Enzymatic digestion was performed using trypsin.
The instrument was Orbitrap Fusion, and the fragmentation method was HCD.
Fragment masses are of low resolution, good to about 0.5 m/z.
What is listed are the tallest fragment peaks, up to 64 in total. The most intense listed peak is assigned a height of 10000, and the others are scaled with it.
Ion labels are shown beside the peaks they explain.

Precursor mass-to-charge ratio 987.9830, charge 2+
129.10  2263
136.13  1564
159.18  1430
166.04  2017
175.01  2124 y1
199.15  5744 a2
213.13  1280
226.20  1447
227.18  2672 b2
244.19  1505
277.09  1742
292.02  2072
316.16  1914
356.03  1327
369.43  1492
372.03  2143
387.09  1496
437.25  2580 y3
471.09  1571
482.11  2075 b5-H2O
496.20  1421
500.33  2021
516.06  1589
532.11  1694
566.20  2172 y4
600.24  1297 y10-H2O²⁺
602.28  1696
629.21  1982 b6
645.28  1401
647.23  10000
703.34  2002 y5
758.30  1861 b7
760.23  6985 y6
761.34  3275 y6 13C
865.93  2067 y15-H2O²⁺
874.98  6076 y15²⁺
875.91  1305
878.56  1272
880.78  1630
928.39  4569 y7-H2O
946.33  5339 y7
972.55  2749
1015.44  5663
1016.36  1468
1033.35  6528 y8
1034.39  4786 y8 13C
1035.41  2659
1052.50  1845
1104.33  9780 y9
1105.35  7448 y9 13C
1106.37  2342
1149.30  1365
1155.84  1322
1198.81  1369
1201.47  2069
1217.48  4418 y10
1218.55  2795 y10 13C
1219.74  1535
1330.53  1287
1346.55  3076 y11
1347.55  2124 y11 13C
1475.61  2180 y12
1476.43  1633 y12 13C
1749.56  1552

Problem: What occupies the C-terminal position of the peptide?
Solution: Arginine, i.e. R.

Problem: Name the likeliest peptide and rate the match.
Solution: LLGSEEELASWGHEYVR (99%)

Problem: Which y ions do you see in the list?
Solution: y1, y3, y4, y5, y6, y7, y8, y9, y10, y11, y12 and y15.

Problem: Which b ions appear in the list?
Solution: b2, b6 and b7.

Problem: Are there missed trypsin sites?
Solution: The peptide contains none.

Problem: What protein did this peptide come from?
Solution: 26S proteasome non-ATPase regulatory subunit 2 (XELAEV_18029543mg, A0A974CTG1), residues 139 to 155 (other genes whose proteins hold it: 2).